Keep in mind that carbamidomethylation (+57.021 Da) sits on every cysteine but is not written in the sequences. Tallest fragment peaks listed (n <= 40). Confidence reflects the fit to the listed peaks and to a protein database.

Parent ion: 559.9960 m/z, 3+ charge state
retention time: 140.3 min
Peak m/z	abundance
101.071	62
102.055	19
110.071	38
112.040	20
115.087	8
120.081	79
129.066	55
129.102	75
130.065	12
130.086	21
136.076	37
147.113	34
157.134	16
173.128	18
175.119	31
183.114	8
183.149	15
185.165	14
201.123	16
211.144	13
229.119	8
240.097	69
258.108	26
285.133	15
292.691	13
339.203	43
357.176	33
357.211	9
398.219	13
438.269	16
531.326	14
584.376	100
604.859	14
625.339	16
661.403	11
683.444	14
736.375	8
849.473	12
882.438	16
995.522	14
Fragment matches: immonium Q 101.07, a1 102.06, immonium H 110.07, immonium F 120.08, y1-H2O 129.10, y1-NH3 130.09, y1 147.11, int PL-CO 183.15, int PL 211.14, b2-H2O 240.10, b2 258.11, int FH 285.13, y5++ 292.69, int PLQ 339.20, b3 357.18, y3-NH3 357.21, int LFH 398.22, int QLVP 438.27, y9++ 531.33, y5 584.38, y10++ 604.86, y11++ 661.40, y6 683.44, b6-H2O 736.38, b7 882.44, b8 995.52
Likeliest peptide: [Acetyl]-SQVLFHQLVPLQVK, probability 0.99
Modified residues: acetylation on the N-terminus | Monoisotopic mass: 1676.9614 Da | Mass error: +2.9 ppm | Species: Homo sapiens | Neutral mass: 1676.966 Da

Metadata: Sample origin: Homo sapiens. Conditions of this sample: strain: primary erythroid progenitor (CFU-E) cells; material: whole cell lysate; clinical group: healthy donor; treatment: unstimulated, growth factor deprived; method: label-free LC-MS/MS, Q Exactive. The proteins underwent trypsin digestion. Precursors were fragmented using HCD.